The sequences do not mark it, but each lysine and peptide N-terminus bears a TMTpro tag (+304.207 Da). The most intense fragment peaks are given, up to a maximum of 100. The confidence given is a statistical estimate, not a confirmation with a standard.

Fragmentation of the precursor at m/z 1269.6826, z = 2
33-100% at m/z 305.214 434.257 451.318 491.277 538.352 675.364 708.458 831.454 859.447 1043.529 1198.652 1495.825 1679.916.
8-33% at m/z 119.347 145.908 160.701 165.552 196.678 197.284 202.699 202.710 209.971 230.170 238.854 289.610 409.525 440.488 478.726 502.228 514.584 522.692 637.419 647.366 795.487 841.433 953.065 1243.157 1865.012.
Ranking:
#1 EGPSPSPSPSLSSTQSAVSK (secure)
Modifications: only the fixed ones | Molecular formula: C96[13C]14H182N24[15N]4O39 | Precursor mass error: +1.4 ppm | Explained intensity: 69% | Bonds covered: 11 of 19 | From protein: NADH dehydrogenase [ubiquinone] iron-sulfur protein 7, mitochondrial (Ndufs7, Q9DC70) | Species: Mus musculus | Measured neutral mass: 2537.351 Da | Cleavage: one end was not made by the enzyme
Peaks accounted for:
y1 +K	451.318
y2 +S	538.352
y3 +V	637.419
y4 +A	708.458
y5 +S	795.487
y9	1198.652
y12 +PSL	1495.825
y14 +PS	1679.916
b1 +E	434.257
b2 +G	491.277
b4 +PS	675.364
b6 +PS	859.447
b8 +PS	1043.529
y10-H2O++	647.366
y14-H2O++	831.454
b6-H2O	841.433
intact tag	305.214

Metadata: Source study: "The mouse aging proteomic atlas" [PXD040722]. Taxonomy: Mus musculus. Sample conditions: strain: C57BL/6J; genotype: wild type; mixed in run: ages 6, 15, 24 and 30 months. The digest was prepared with trypsin. Analysis was carried out on Orbitrap Fusion Lumos.